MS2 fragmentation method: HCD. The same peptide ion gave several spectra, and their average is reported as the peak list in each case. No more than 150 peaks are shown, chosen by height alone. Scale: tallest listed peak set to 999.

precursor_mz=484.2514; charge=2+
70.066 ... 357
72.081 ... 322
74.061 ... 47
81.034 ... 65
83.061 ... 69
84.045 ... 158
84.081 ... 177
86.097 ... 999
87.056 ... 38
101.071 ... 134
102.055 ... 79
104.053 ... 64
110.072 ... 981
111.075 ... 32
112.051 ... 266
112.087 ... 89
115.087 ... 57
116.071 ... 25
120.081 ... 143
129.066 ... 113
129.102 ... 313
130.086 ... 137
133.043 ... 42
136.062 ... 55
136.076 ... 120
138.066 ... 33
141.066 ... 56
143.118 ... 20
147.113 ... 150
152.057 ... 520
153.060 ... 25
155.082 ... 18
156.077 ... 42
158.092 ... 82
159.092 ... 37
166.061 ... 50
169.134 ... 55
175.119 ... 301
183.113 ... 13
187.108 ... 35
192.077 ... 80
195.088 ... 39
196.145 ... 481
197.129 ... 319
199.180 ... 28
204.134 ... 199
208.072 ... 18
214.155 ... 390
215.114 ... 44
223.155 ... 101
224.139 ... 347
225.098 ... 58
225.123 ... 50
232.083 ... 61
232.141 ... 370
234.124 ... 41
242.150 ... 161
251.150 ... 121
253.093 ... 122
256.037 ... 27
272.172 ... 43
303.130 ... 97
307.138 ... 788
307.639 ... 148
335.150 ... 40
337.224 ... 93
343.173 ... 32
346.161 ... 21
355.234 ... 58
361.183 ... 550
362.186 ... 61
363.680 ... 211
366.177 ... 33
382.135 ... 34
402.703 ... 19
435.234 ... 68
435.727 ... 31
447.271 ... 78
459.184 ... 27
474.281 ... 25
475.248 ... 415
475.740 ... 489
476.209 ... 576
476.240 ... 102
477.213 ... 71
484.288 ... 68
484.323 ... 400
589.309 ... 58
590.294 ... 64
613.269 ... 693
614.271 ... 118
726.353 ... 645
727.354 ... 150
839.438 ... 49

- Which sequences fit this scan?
  QLLHDEGR
Reliability: 99%
Not ruled out: n/a

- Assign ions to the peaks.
  imm L/I at 86.097 | imm H at 110.072 | y(5)(2+) at 307.138 | y(5) at 613.269 | y(6) at 726.353 | y(4) at 476.209 | y(3) at 361.183 | precursor-NH3(2+) at 475.740 | precursor-H2O(2+) at 475.248 | a(2) at 214.155 | y(2) at 232.141 | b(2)-H2O at 224.139 | y(1) at 175.119 | y(6)(2+) at 363.680 | b(2) at 242.150 | imm E-H2O at 84.045 | y(6) iso1 at 727.354 | y(5)(2+) iso1 at 307.639 | a(1) at 101.071 | internal-HD at 253.093 | internal-LH at 251.150 | y(5) iso1 at 614.271 | precursor-NH3(2+) iso1 at 476.240 | internal-LH-CO at 223.155 | b(3)-H2O at 337.224 | imm R-NH3 at 112.087 | y(1)-NH3 at 158.092 | imm E at 102.055 | y(4) iso1 at 477.213 | b(5)-NH3 at 590.294 | y(3) iso1 at 362.186 | b(5)-H2O at 589.309 | b(3) at 355.234 | internal-HD-CO at 225.098 | b(2)-NH3 at 225.123 | y(7) at 839.438 | y(2)-NH3 at 215.114 | internal-HDE at 382.135 | internal-LHD at 366.177 | imm H iso1 at 111.075 | y(3)-H2O at 343.173 | y(4)-NH3 at 459.184 | b(4)-H2O at 474.281

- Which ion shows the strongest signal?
  The m/z 86.097 peak is imm L/I, meaning the immonium ion of leucine or isoleucine.